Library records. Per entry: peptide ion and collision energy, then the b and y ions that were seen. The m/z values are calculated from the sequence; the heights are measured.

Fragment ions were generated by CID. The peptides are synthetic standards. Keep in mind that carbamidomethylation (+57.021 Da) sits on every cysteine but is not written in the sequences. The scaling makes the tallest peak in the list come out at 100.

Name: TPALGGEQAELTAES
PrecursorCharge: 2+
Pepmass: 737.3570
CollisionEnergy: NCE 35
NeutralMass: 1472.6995
peak_mz: [235.0925,270.1448,306.1296,383.2289,407.1772,440.2504,520.2613,626.3144,649.3039,720.3410,754.3730,825.4101,848.3996,954.4527,1034.4636,1067.5367,1091.4851,1168.5845,1239.6216]
abundance: [6,6,13,6,19,3,26,16,16,52,10,19,6,58,3,100,6,71,58]
ann: ["y2","b3","y3","b4","y4","b5","y5","b7","y6","y7","b8","b9","y8","b10","y10","b11","y11","b12","b13"]

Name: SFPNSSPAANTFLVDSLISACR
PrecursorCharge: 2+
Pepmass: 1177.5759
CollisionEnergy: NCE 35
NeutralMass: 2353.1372
peak_mz: [406.1867,493.2188,606.3028,620.2675,719.3868,788.3574,806.4189,819.4194,859.3945,867.9458,911.4618,921.4459,954.9778,973.4374,1011.9993,1020.5143,1060.5256,1074.4851,1133.5983,1221.5535,1280.6667,1334.6376,1381.7144,1433.7059,1495.7573,1548.7329,1566.7944,1635.7649,1637.8315,1734.8843,1748.8490,1821.9164,1861.9331,1908.9484,1948.9651]
abundance: [1,10,5,2,3,1,13,1,3,4,2,19,1,2,3,14,100,2,15,3,8,3,8,6,14,6,7,1,3,33,1,5,4,3,1]
ann: ["y3","y4","y5","b6","y6","b8","y7","y15 2+","b9","y16 2+","y17 2+","y8","y18 2+","b10","y19 2+","y9","y20 2+","b11","y10","b12","y11","b13","y12","b14","y13","b15","y14","b16","y15","y16","b17","y17","b18","y18","b19"]

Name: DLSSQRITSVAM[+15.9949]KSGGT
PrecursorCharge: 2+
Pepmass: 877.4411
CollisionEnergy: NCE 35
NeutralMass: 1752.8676
peak_mz: [449.2354,596.2708,667.3079,687.3420,719.8696,760.8905,763.3856,766.3763,789.4012,800.4261,817.9120,819.9276,853.4084,901.4738,954.4561,988.5058,1087.5742,1158.6113,1305.6467,1433.7417]
abundance: [15,10,40,15,15,40,15,10,25,25,15,90,20,35,10,15,100,60,40,5]
ann: ["y5","y6","y7","b6","y14 2+","b14 2+","y15 2+","y8","b15 2+","b7","b16 2+","y16 2+","y9","b8","y10","b9","b10","b11","b12","b13"]

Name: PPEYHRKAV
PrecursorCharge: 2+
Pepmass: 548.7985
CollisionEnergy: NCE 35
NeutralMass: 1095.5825
peak_mz: [195.1128,317.2183,324.1554,387.2245,451.7458,454.7405,473.3195,487.2187,490.2591,500.2722,610.3784,773.4417,780.3787,902.4843,999.5370]
abundance: [2,2,4,2,5,8,2,2,7,100,5,11,2,5,8]
ann: ["b2","y3","b3","y6 2+","y7 2+","b7 2+","y4","b4","b8 2+","y8 2+","y5","y6","b6","y7","y8"]

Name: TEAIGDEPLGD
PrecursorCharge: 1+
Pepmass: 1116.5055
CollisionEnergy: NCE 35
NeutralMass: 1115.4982
peak_mz: [401.2031,415.2187,472.2402,530.2457,587.2672,645.2726,702.2941,716.3098,813.3625,815.3781,886.4153,926.4465,983.4680,1015.4578]
abundance: [53,6,2,13,10,4,59,87,8,100,58,67,41,1]
ann: ["y4","b4","b5","y5","b6","y6","y7","b7","b8","y8","y9","b9","b10","y10"]

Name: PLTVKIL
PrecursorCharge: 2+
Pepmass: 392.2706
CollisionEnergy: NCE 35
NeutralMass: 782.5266
peak_mz: [132.1019,211.1441,236.6783,245.1860,270.1812,287.2021,312.1918,326.7232,343.7442,373.2809,411.2602,472.3493,539.3552,573.3970,652.4392,686.4811]
abundance: [9,38,4,12,7,3,22,31,12,12,4,10,10,100,15,21]
ann: ["y1","b2","y4 2+","y2","b5 2+","y5 2+","b3","b6 2+","y6 2+","y3","b4","y4","b5","y5","b6","y6"]

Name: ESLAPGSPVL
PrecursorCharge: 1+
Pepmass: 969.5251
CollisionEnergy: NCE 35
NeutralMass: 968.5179
peak_mz: [328.2231,415.2551,569.3293,640.3665,642.3093,753.4505,838.4305]
abundance: [4,2,100,15,15,2,12]
ann: ["y3","y4","y6","y7","b7","y8","b9"]

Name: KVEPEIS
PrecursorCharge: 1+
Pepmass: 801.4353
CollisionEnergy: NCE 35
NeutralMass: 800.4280
peak_mz: [348.1765,357.2133,445.2293,454.2660,574.2719,583.3086,696.3926]
abundance: [1,19,42,2,9,14,100]
ann: ["y3","b3","y4","b4","y5","b5","b6"]

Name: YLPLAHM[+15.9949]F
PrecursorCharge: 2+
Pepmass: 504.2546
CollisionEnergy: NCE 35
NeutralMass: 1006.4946
peak_mz: [166.0863,277.1547,313.1216,366.1809,374.2074,421.7151,422.7229,450.1806,487.2915,521.2177,558.3286,634.3018,731.3545,842.4229]
abundance: [4,32,1,100,2,8,3,2,9,3,1,2,92,6]
ann: ["y1","b2","y2","y6 2+","b3","b7 2+","y7 2+","y3","b4","y4","b5","y5","y6","b7"]